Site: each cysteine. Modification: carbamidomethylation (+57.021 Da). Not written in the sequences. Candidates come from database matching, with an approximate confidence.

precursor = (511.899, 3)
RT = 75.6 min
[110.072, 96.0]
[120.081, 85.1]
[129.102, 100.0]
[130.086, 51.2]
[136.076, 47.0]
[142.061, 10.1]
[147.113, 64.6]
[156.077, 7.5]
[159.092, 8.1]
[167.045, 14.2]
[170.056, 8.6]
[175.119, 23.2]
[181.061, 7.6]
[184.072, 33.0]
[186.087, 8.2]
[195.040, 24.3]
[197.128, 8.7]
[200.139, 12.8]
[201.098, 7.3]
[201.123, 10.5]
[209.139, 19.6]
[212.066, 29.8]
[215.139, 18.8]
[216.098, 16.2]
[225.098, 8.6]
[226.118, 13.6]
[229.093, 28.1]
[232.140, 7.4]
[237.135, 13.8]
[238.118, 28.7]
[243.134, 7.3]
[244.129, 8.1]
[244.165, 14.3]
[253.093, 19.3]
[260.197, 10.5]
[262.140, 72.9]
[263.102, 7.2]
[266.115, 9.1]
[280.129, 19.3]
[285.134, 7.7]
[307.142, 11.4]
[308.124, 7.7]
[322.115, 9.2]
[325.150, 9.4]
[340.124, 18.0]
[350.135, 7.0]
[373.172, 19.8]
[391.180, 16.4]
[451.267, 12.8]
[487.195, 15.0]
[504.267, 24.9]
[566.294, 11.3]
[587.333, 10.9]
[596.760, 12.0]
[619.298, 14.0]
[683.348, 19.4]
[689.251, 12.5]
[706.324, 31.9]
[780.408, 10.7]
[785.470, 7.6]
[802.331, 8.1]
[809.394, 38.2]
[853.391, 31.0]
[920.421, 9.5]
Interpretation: NNLSDHFSDLEDK [99%]
PTMs: none
Molecular formula: C64H96N18O26
Theoretical neutral mass: 1532.6743 Da
Share of listed intensity explained: 61%
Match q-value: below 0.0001
Precursor neutral mass: 1532.675 Da
Fragment ions: 110.072 is H immonium, 120.081 is F immonium, 129.102 is y1-18, 130.086 is y1-17, 147.113 is y1, 201.098 is a2, 201.123 is internal LS, 212.066 is b2-17, 215.139 is internal LE-28, 225.098 is internal DH-28, 229.093 is b2, 243.134 is internal LE, 244.129 is y2-18, 253.093 is internal DH, 262.140 is y2, 285.134 is internal HF, 322.115 is internal SDH-18, 325.150 is b3-17, 340.124 is internal SDH, 350.135 is internal FSD, 373.172 is y3-18, 391.180 is y3, 487.195 is internal SDHF, 504.267 is y4, 596.760 is y10^2, 619.298 is y5, 706.324 is y6, 853.391 is y7

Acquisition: Organism: Glycine max. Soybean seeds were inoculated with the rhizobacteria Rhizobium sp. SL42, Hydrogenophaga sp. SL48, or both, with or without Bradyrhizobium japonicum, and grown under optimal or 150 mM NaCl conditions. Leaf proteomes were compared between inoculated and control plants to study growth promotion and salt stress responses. Recorded for this sample: material: leaf; setting: growth chamber, vermiculite; time: 28 days after planting. Proteins were cut into peptides with trypsin. Analysis was carried out on Q Exactive HF.